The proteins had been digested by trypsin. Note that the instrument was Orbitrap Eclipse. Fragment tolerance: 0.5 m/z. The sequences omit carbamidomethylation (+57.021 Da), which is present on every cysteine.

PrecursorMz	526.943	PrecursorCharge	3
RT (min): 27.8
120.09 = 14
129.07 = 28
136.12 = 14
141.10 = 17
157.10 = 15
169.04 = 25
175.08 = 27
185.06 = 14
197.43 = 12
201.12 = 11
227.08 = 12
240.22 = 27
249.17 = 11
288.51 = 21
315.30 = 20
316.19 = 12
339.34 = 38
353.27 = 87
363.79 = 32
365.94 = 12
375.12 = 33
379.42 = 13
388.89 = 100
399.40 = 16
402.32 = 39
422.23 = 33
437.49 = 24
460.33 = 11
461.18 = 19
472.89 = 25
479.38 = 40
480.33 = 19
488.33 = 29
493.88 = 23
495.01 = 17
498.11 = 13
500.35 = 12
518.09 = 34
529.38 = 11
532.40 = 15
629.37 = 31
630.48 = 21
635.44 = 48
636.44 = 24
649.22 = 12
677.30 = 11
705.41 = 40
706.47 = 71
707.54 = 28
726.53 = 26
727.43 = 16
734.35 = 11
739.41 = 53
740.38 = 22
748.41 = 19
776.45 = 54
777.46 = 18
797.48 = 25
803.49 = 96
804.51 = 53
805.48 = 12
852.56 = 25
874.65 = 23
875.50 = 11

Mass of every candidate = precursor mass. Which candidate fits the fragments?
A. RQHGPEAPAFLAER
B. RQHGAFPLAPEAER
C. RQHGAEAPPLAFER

RQHGPEAPAFLAER (A). Ion matches (b and y): 18 for A, 5 for B and 7 for C.

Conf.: high
Explained peaks:
120.09	imm F
129.07	a1
175.08	y1
240.22	b4++
353.27	b6++
375.12	y3
388.89	b7++
402.32	y7++
422.23	b3
437.49	b8++
472.89	b9++
479.38	b4
488.33	y4
629.37	b12-H2O++
635.44	y5
636.44	y5 isotope
705.41	b6
706.47	y6
707.54	y6 isotope
776.45	b7
777.46	b7 isotope
803.49	y7
804.51	y7 isotope
874.65	y8
875.50	y8 isotope